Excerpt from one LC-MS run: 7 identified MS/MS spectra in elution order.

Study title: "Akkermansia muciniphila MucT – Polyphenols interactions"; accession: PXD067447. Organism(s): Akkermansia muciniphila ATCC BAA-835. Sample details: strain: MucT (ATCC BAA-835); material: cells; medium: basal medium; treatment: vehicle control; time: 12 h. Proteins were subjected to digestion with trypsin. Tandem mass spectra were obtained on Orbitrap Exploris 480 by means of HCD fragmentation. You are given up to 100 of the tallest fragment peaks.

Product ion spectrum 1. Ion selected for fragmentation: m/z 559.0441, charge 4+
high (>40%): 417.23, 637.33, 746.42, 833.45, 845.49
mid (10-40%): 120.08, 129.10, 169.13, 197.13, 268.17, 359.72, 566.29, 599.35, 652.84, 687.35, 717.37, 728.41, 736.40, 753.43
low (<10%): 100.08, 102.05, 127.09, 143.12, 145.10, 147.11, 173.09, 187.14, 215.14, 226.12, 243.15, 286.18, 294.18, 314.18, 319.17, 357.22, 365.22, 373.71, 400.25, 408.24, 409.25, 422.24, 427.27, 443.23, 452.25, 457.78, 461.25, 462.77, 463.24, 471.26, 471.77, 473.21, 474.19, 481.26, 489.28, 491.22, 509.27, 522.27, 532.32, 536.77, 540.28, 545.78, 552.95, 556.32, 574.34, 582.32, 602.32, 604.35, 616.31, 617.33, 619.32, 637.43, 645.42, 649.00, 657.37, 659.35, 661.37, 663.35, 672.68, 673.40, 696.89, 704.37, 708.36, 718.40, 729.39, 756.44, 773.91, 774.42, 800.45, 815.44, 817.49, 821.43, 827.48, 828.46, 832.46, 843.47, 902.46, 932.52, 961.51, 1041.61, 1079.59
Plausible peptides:
* MKAVDAALETLEEKSGKQER	90%
What each peak is:
m/z 652.84: y11++
m/z 717.37: y12++
m/z 687.35: b7+
m/z 708.36: y12-H2O++
m/z 602.32: y10++
m/z 545.78: y9++
m/z 704.37: y6+
m/z 773.91: y13++
m/z 616.31: b6+
m/z 536.77: y9-H2O++
m/z 815.44: y7-NH3+
m/z 902.46: y16++
m/z 617.33: y5+
m/z 102.05: immonium E
m/z 832.46: y7+
m/z 659.35: a7+
m/z 481.26: y8++
m/z 961.51: y8+
Probable co-eluting peptide: ATIANKFVPVAGGSAFK, 3+, precursor 559.98. Ions: y1+ 147.11, b2+ 173.09, b3+ 286.18, y2+ 294.18, y3+ 365.22, y4+ 452.25, b5+ 471.26, y5+ 509.27, y6+ 566.29, b6+ 599.35, y7+ 637.33, y8+ 736.40, b7+ 746.42, y9+ 833.45, b8+ 845.49, y10+ 932.52, b10+ 1041.61, y11+ 1079.59

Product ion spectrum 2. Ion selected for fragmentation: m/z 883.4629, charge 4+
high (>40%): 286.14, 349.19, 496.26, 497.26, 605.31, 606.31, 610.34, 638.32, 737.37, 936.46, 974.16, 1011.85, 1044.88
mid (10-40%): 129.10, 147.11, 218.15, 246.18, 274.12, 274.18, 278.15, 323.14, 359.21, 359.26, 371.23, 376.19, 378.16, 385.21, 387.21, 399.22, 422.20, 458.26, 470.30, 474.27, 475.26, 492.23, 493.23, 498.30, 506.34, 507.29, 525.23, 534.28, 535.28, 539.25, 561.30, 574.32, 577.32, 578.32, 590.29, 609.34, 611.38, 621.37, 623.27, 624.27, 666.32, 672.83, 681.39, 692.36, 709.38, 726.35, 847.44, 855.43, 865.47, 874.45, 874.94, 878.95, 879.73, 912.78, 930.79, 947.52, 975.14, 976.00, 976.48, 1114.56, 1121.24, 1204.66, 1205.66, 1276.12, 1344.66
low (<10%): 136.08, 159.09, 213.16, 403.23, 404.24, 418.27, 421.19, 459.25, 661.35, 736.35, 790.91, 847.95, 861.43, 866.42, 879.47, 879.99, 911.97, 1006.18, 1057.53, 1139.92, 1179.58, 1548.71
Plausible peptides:
* LGDIVLIAGKGHENYQELSTGRIDFSDAKEVR	99%
What each peak is:
m/z 1011.85: y27+++
m/z 1044.88: y28+++
m/z 936.46: y25+++
m/z 974.16: y26+++
m/z 286.14: b3+
m/z 371.23: a4+
m/z 912.78: y24+++
m/z 498.30: b5+
m/z 385.21: internal GDIV
m/z 1276.12: y22++
m/z 399.22: b4+
m/z 611.38: b6+
m/z 847.44: y15++
m/z 376.19: internal IDF
m/z 470.30: a5+
m/z 274.18: y2+
m/z 1114.56: y19++
m/z 878.95: prec-H2O++++
m/z 790.91: y14++
m/z 911.97: y16++
m/z 1057.53: y18++
m/z 1139.92: y31+++
m/z 136.08: immonium Y
m/z 403.23: y3+

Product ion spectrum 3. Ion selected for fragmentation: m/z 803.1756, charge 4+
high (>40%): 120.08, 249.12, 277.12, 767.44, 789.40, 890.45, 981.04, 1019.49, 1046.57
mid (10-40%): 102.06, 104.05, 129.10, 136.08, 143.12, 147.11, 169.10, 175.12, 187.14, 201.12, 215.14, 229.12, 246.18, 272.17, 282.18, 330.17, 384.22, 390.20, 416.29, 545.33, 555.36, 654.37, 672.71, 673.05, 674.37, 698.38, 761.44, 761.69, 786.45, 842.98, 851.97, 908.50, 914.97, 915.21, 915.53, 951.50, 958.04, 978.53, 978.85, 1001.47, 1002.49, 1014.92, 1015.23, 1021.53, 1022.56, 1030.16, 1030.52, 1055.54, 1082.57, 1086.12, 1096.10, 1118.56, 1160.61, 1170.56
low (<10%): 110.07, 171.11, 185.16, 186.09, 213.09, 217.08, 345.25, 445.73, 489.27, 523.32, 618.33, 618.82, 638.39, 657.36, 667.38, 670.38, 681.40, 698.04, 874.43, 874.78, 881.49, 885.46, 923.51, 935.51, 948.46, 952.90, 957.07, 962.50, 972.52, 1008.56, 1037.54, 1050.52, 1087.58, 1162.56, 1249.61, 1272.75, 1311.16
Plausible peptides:
* FELVSVVKKEFKNPSLDMVETDEEAVVK	99%
What each peak is:
m/z 1019.49: y9+
m/z 890.45: y8+
m/z 277.12: b2+
m/z 120.08: immonium F
m/z 1046.57: b18++
m/z 249.12: a2+
m/z 981.04: b17++
m/z 789.40: y7+
m/z 129.10: y1-H2O+
m/z 390.20: b3+
m/z 1096.10: b19++
m/z 1001.47: y9-H2O+
m/z 654.37: b17+++
m/z 330.17: internal VET
m/z 674.37: y6+
m/z 104.05: immonium M
m/z 1118.56: y10+
m/z 147.11: y1+
m/z 102.06: immonium E
m/z 978.53: y26+++
m/z 143.12: internal AV-CO
m/z 229.12: internal LD
m/z 545.33: y5+
m/z 246.18: y2+
m/z 201.12: internal SL
m/z 1160.61: b20++
m/z 416.29: y4+
m/z 698.38: b18+++ 13C
m/z 1021.53: y27+++
m/z 972.52: b17-NH3++
m/z 345.25: y3+
m/z 657.36: b6-H2O+
m/z 171.11: internal AV
m/z 923.51: b16++
m/z 1249.61: y11+
m/z 217.08: internal TD
m/z 698.04: b18+++
m/z 445.73: y8++
m/z 1037.54: b18-H2O++
m/z 489.27: b4+
m/z 1087.58: b19-NH3++

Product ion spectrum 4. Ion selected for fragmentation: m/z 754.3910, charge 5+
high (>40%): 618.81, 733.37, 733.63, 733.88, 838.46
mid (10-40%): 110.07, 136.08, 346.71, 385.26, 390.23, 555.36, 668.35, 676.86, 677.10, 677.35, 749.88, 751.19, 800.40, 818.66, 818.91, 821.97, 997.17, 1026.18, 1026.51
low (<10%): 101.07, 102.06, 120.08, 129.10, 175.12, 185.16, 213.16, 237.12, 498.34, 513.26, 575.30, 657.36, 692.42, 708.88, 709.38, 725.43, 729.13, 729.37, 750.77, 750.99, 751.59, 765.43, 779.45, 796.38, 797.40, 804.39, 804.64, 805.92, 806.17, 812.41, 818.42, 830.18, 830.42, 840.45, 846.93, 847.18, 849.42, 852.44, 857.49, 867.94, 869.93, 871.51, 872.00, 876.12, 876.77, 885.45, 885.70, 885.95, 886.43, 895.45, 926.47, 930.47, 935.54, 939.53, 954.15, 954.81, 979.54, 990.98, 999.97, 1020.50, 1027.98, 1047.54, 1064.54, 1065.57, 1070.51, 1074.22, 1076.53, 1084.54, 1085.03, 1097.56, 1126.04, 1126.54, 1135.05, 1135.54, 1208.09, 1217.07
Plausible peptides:
* VIAPWRDPEFRQQFPGRTEMIAYAESHGIPIR	99%
What each peak is:
m/z 838.46: b7+
m/z 555.36: y5+
m/z 1026.51: b26+++ 13C
m/z 136.08: immonium Y
m/z 110.07: immonium H
m/z 390.23: y7++
m/z 997.17: b25+++
m/z 751.19: prec-NH3^5 13C
m/z 385.26: y3+
m/z 1026.18: b26+++
m/z 346.71: y6++
m/z 750.99: prec-NH3^5
m/z 812.41: b13++
m/z 175.12: y1+
m/z 1064.54: b9+
m/z 885.95: b14++
m/z 930.47: b23+++
m/z 876.12: b22+++
m/z 692.42: y6+
m/z 954.15: b24+++
m/z 729.37: y13++
m/z 101.07: immonium Q
m/z 185.16: a2+
m/z 120.08: immonium F
m/z 213.16: b2+
m/z 498.34: y4+
m/z 979.54: y9+
m/z 1047.54: b9-NH3+
m/z 852.44: b21+++
m/z 779.45: y7+
m/z 102.06: immonium E
m/z 750.77: prec-H2O^5

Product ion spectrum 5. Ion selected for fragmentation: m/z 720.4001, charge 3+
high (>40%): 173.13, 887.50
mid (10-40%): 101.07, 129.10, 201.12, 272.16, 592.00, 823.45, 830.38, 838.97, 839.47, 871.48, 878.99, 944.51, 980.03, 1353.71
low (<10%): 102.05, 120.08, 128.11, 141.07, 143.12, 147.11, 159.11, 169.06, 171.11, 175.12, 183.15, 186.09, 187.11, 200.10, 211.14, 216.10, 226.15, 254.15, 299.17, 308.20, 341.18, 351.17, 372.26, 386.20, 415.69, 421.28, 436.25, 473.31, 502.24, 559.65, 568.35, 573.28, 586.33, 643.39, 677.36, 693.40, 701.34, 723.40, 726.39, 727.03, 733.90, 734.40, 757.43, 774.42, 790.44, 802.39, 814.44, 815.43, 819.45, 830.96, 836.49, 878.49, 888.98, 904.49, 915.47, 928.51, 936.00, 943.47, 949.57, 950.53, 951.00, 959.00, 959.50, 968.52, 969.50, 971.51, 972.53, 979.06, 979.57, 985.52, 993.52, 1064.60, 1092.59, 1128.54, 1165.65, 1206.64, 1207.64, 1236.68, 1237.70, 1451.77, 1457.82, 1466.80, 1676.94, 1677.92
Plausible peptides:
* TVANPPLIFNVNWFRKDK	99%
What each peak is:
m/z 887.50: y14++
m/z 173.13: a2+
m/z 201.12: b2+
m/z 839.47: y13++ 13C
m/z 838.97: y13++
m/z 980.03: y16++
m/z 878.99: y14-NH3++
m/z 129.10: y1-H2O+
m/z 944.51: y15++
m/z 272.16: b3+
m/z 1353.71: y10+
m/z 186.09: internal AN
m/z 120.08: immonium F
m/z 386.20: b4+
m/z 993.52: y7+
m/z 421.28: internal PPLI
m/z 971.51: y16-NH3++
m/z 878.49: y14-H2O++
m/z 211.14: internal PL
m/z 1207.64: y9+ 13C
m/z 1206.64: y9+
m/z 308.20: internal PPL
m/z 187.11: y3-NH3++
m/z 734.40: y11++ 13C
m/z 1676.94: y13+
m/z 693.40: b7+
m/z 1092.59: y8+
m/z 733.90: y11++
m/z 183.15: internal PL-CO
m/z 171.11: internal VA
m/z 790.44: y12++
m/z 254.15: b3-H2O+
m/z 677.36: y10++
m/z 936.00: y15-NH3++
m/z 568.35: internal PPLIF
m/z 143.12: internal VA-CO
m/z 147.11: y1+
Probable co-eluting peptide: MRDVAQEIQGLSVSQATDILSYTPKK, 4+, precursor 720.38. Ions: y3+ 372.26, y4+ 473.31, b4+ 502.24, b5+ 573.28, b6+ 701.34, y6+ 723.40, b7+ 830.38, y7+ 836.49, b8+ 943.47, y8+ 949.57, y9+ 1064.60, b10+ 1128.54, y10+ 1165.65, y11+ 1236.68, y13+ 1451.77

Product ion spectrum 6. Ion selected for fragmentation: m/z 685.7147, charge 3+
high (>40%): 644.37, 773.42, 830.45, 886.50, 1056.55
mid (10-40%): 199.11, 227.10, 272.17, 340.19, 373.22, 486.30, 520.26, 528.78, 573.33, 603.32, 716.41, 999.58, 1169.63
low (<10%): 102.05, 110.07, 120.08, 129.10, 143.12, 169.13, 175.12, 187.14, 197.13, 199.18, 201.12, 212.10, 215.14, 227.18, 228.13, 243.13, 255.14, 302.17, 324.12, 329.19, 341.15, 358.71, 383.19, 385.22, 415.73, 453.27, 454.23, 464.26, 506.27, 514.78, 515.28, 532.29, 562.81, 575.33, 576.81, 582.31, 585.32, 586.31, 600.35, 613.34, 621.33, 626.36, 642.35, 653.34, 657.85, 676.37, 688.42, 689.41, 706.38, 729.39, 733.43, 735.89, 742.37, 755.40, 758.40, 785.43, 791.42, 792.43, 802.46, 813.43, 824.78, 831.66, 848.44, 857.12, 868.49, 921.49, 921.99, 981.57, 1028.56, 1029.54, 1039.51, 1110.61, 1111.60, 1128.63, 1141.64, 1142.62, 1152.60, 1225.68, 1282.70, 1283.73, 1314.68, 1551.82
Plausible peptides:
* RDLFALNPELLEASITPR	99%
What each peak is:
m/z 830.45: b7+
m/z 773.42: y7+
m/z 644.37: y6+
m/z 1056.55: b9+
m/z 886.50: y8+
m/z 573.33: y5+
m/z 227.10: internal PE
m/z 716.41: b6+
m/z 603.32: b5+
m/z 999.58: y9+
m/z 373.22: y3+
m/z 1169.63: b10+
m/z 272.17: y2+
m/z 340.19: internal PEL
m/z 199.11: internal TP
m/z 528.78: b9++
m/z 486.30: y4+
m/z 520.26: b9-NH3++
m/z 1225.68: y11+
m/z 585.32: b10++
m/z 187.14: internal IT-CO
m/z 613.34: y11++
m/z 802.46: a7+
m/z 464.26: b8++
m/z 532.29: b4+
m/z 255.14: y2-NH3+
m/z 688.42: a6+
m/z 243.13: internal EL
m/z 415.73: b7++
m/z 215.14: internal IT
m/z 755.40: y7-H2O+
m/z 175.12: y1+
m/z 813.43: b7-NH3+
m/z 582.31: internal PELLE
m/z 1128.63: y10+
m/z 120.08: immonium F
m/z 1282.70: b11+
m/z 341.15: internal NPE
m/z 1028.56: a9+
m/z 212.10: internal NP
m/z 1141.64: a10+
m/z 102.05: immonium E
m/z 228.13: internal LN
m/z 227.18: internal LL
m/z 199.18: internal LL-CO
m/z 1152.60: b10-NH3+
m/z 1039.51: b9-NH3+
m/z 358.71: b6++
m/z 453.27: internal PELL
m/z 868.49: y8-H2O+
m/z 1110.61: y10-H2O+
m/z 576.81: b10-NH3++
m/z 197.13: internal IT-H2O
m/z 626.36: y6-H2O+
m/z 706.38: b12++
m/z 385.22: b3+
m/z 1551.82: b14-H2O+
m/z 201.12: internal SI
m/z 981.57: y9-H2O+
m/z 1111.60: y10-NH3+
m/z 302.17: b5++

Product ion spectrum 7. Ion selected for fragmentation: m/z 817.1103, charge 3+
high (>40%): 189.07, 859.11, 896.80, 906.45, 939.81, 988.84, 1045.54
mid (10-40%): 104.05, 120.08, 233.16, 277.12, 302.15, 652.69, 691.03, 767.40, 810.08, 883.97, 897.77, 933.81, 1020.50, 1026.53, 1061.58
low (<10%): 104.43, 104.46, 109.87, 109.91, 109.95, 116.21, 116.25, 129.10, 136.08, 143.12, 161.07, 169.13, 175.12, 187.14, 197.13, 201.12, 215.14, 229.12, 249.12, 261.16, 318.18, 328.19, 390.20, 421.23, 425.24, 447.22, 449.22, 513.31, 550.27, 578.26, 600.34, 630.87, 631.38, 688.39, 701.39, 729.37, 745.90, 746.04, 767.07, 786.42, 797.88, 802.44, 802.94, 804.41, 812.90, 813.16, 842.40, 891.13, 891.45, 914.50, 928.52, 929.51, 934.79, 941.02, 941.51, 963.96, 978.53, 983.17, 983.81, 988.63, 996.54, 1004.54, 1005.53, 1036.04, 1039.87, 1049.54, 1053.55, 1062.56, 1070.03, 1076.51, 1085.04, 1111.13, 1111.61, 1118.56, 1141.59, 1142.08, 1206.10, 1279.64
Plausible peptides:
* DLVNQIYIDDAVRGYIVDLVR	90%
What each peak is:
m/z 883.97: y15++
m/z 1061.58: y18++
m/z 175.12: y1+
m/z 229.12: b2+
m/z 201.12: a2+
m/z 941.51: b8-H2O+
m/z 1004.54: y17++
m/z 802.94: y14++ 13C
m/z 802.44: y14++
m/z 328.19: b3+
m/z 136.08: immonium Y
m/z 688.39: y12++
m/z 631.38: y11++ 13C
m/z 630.87: y11++
m/z 745.90: y13++